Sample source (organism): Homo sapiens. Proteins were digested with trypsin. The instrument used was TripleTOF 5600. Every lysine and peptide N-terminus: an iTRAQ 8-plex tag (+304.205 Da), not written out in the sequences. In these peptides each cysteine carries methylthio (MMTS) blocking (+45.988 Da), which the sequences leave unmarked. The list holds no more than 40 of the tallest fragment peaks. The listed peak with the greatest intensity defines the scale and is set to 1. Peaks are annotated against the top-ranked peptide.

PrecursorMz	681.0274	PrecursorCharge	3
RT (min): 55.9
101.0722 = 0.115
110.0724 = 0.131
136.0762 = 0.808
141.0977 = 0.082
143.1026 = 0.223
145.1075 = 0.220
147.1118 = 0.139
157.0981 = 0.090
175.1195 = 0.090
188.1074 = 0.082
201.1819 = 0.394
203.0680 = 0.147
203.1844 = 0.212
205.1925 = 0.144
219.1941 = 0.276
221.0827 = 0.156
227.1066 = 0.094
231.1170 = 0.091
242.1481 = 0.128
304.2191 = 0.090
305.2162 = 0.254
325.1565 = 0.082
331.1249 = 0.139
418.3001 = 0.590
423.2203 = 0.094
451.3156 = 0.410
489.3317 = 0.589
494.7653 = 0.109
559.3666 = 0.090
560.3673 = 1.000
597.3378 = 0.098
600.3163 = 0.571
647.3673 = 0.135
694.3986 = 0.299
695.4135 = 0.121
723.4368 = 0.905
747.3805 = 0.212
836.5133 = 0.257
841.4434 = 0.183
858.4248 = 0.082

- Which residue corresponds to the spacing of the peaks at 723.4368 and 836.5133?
  Gap of 113.0765 observed, consistent with residue mass 113.0841 for leucine or isoleucine (L/I).

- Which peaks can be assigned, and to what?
  imm(Y): 136.0762
int(LQ): 242.1481
int(QSD): 331.1249
b1: 418.3001
y1: 451.3156
b2: 489.3317
b3: 560.3673
y2: 600.3163
b4: 723.4368
y3: 747.3805
b5: 836.5133

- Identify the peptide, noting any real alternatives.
  IAAYLQSDQFCK [high]

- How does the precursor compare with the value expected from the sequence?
  -1.5 ppm, based on a calculated m/z of 681.0284.

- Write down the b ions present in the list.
  b1, b2, b3, b4 and b5.

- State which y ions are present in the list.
  y1, y2 and y3.